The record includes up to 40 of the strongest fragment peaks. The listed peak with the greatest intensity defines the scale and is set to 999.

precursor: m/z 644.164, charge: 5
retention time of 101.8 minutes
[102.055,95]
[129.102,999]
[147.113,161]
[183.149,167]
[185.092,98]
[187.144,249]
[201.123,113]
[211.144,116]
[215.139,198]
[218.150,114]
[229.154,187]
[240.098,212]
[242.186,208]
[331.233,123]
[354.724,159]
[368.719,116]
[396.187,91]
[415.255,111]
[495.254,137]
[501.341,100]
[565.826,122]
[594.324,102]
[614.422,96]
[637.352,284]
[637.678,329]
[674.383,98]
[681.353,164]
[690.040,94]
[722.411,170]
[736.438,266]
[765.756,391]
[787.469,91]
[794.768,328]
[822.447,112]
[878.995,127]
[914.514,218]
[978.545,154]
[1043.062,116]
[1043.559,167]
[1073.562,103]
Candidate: LKPPSNVVSPLEQALTQHGAHGNNLIAVLAK
Confidence: firm
Other candidates: -
Modified residues: none
Chemical formula: C143H238N42O42
Theoretical neutral mass: 3215.7779 Da
Bonds covered: 15 of 30
Organism: Mus musculus
Neutral mass: 3215.784 Da
Fragment matches:
imm(E): 102.055
y1-H2O: 129.102
y1: 147.113
y2-NH3: 201.123
y2: 218.150
b2: 242.186
y3: 331.233
b7²⁺: 368.719
internal PPSN: 396.187
internal PPSNV: 495.254
y5: 501.341
internal PPSNVV: 594.324
y6: 614.422
b20³⁺: 690.040
b7: 736.438
y22³⁺: 765.756
y23³⁺: 794.768
y16²⁺: 822.447
y17²⁺: 878.995
y18²⁺: 914.514
y19²⁺: 978.545
y20²⁺: 1043.062
y20²⁺ 13C: 1043.559

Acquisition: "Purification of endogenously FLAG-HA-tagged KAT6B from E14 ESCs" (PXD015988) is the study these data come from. Species: Mus musculus. The sample: strain: E14 embryonic stem cells; material: nuclear extract; genotype: endogenous N-terminal FLAG-HA-tagged Kat6b; treatment: FLAG affinity purification, bait KAT6B; extract: anti-FLAG pull-down eluate, in-gel trypsin digest. Peptides were generated by digestion with trypsin. Spectra were recorded on Orbitrap Fusion Lumos using HCD fragmentation.